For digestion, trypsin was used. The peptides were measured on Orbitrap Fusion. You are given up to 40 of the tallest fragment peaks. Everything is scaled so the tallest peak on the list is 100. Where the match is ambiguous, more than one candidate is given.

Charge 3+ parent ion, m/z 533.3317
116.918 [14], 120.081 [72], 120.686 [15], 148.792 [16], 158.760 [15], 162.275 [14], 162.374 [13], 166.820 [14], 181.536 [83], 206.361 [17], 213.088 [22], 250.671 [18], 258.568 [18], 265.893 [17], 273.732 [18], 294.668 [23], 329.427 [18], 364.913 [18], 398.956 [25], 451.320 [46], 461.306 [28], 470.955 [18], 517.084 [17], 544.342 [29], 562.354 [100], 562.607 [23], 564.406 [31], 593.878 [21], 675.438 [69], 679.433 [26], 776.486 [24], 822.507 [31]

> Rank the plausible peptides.
(tmtpro)-GVTLFPDIK(tmtpro)
Confidence: confident, 99%
Competing matches: nothing close

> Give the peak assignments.
120.081 imm. F
213.088 int(PD)
451.320 y1
461.306 b2
544.342 b3-H2O
562.354 b3
564.406 y2
675.438 b4
679.433 y3
776.486 y4
822.507 b5